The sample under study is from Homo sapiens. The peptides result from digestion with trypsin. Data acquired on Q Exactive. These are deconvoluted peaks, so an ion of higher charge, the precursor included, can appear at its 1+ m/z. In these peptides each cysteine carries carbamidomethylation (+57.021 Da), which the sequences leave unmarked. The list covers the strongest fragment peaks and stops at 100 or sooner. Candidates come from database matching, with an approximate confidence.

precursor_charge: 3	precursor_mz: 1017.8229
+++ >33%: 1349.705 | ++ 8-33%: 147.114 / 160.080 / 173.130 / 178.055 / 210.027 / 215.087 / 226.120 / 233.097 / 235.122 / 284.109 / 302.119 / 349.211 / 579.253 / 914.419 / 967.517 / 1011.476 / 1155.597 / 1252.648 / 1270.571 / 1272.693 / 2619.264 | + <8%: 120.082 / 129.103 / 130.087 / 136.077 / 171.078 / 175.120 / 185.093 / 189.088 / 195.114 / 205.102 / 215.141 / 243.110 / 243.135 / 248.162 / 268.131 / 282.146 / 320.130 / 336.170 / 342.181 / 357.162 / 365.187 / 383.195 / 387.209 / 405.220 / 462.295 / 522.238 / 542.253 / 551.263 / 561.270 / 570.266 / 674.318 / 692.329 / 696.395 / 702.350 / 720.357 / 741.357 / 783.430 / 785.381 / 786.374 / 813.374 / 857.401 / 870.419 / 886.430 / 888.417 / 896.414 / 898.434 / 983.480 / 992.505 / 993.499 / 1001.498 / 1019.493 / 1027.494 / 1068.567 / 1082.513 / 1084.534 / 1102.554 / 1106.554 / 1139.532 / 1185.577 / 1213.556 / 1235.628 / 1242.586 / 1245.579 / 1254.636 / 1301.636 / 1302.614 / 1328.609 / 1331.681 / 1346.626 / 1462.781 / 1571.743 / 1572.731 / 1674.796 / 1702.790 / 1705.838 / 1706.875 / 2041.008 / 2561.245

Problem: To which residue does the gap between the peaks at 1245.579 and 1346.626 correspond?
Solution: The separation is 101.047, consistent with threonine (T) at residue mass 101.048.

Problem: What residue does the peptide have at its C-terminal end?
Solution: Residue: lysine (K).

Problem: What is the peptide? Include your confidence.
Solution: MTSIGPAESHPHTPQMPPSTPSSSFLTTK
Chance of being right: 0.99
Next best: none close

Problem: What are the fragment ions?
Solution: 147.114 -> y(1), 248.162 -> y(2), 349.211 -> y(3), 462.295 -> y(4), 696.395 -> y(6), 783.430 -> y(7), 967.517 -> y(9), 1068.567 -> y(10), 1155.597 -> y(11), 1252.648 -> y(12), 1349.705 -> y(13), 2041.008 -> y(19), 2619.264 -> y(25), 233.097 -> b(2), 320.130 -> b(3), 1245.579 -> b(12), 1346.626 -> b(13), 1571.743 -> b(15), 786.374 -> b(15)^2+, 1702.790 -> b(16), 129.103 -> y(1)-H2O, 130.087 -> y(1)-NH3, 1235.628 -> y(12)-NH3, 1331.681 -> y(13)-H2O, 1301.636 -> y(25)-NH3^2+, 215.087 -> b(2)-H2O, 302.119 -> b(3)-H2O, 1328.609 -> b(13)-H2O, 1082.513 -> b(21)-H2O^2+, 1213.556 -> b(24)-NH3^2+, 205.102 -> a(2), 1674.796 -> a(16), 171.078 -> int TS-H2O, 185.093 -> int PS, 189.088 -> int TS, 195.114 -> int PP, 215.141 -> int LT, 226.120 -> int PQ, 235.122 -> int HP, 282.146 -> int PPS, 336.170 -> int PHT, 357.162 -> int PQM, 383.195 -> int PPST, 522.238 -> int PAESH, 120.082 -> immonium F

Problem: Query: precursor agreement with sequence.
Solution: The m/z calculates to 1017.8232, so the error is -0.3 ppm.

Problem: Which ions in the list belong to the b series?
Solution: b2, b3, b12, b13, b15 and b16.

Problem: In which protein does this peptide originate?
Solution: Gamma-interferon-inducible protein 16 (IFI16, Q16666), residues 472 to 500.